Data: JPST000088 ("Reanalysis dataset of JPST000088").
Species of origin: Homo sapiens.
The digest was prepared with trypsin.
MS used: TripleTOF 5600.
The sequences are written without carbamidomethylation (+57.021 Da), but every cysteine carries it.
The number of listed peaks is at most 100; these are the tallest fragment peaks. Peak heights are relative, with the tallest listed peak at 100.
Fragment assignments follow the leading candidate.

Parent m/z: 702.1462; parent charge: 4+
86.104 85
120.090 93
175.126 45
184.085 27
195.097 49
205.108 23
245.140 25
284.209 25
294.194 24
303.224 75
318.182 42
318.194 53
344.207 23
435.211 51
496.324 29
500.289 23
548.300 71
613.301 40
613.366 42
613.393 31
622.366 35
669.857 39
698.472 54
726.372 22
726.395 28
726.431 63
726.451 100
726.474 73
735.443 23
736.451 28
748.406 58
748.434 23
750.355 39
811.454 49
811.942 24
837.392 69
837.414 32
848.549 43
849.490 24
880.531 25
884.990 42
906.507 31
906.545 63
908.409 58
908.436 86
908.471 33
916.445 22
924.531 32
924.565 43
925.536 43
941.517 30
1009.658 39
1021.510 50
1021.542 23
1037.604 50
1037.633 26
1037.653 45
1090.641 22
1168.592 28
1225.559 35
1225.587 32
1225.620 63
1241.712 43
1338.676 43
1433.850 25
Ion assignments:
* 245.14 = y4^2
* 750.36 = y6
* 837.39 = y7
* 908.44 = y8
* 1021.51 = y9
* 1168.59 = y10
* 1225.59 = y11
* 613.30 = y11^2
* 1338.68 = y12
* 669.86 = y12^2
* 726.40 = y13^2
* 811.45 = y15^2
* 884.99 = y16^2
* 941.52 = y17^2
* 500.29 = b4
* 613.37 = b5
* 726.45 = b6
* 924.57 = b8
* 1037.63 = b9
* 1241.71 = b11
* 906.55 = b8-H2O
* 318.18 = int LFG
Candidate peptides:
1. TLREILPTLFGLLLGFLASTCADKR - 0.99
Bonds covered: 16 of 24
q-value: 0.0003
Protein match: Stalled ribosome sensor GCN1 (GCN1, Q92616)
Protein's organism: Homo sapiens
Precursor neutral mass: 2804.556 Da